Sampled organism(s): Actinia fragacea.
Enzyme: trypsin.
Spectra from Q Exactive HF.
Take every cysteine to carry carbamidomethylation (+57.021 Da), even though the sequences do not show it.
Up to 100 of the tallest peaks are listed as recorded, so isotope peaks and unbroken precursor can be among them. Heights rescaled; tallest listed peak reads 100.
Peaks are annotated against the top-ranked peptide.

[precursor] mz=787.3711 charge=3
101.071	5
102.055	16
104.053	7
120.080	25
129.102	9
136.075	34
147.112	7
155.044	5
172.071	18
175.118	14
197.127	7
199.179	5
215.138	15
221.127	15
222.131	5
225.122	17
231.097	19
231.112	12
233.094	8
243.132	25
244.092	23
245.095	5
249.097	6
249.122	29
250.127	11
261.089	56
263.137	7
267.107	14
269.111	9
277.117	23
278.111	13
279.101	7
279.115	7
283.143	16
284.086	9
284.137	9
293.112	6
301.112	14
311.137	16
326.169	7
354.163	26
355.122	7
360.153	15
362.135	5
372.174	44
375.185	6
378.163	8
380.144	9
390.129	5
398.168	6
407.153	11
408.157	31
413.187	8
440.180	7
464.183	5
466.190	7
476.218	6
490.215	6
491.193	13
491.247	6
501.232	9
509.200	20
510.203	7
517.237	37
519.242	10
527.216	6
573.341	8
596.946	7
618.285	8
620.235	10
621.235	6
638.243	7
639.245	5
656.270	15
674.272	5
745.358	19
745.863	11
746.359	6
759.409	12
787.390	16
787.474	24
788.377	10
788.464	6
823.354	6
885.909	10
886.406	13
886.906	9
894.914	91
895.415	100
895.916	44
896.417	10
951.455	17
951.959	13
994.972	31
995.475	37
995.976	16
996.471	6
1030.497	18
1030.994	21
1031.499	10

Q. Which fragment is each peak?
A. 102.055 [immonium E], 104.053 [immonium M], 120.080 [immonium F], 155.044 [b2-NH3], 172.071 [b2], 175.118 [y1], 284.086 [b3-NH3], 301.112 [b3], 355.122 [b4-NH3], 573.341 [y4], 745.358 [y12++], 745.863 [y12++ 13C], 746.359 [y12++ 13C2], 759.409 [y6], 885.909 [y15-H2O++], 886.406 [y15-NH3++], 886.906 [y15-NH3++ 13C], 894.914 [y15++], 895.415 [y15++ 13C], 895.916 [y15++ 13C2], 896.417 [y15++ 13C3], 951.455 [y16++], 951.959 [y16++ 13C], 994.972 [y17++], 995.475 [y17++ 13C], 995.976 [y17++ 13C2], 996.471 [y17++ 13C3], 1030.497 [y18++], 1030.994 [y18++ 13C], 1031.499 [y18++ 13C2]

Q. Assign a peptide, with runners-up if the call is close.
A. GNEASLPSDMVTHFDADEIRR (secure)

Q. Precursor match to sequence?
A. The computed m/z is 787.3694; the error is therefore +2.2 ppm.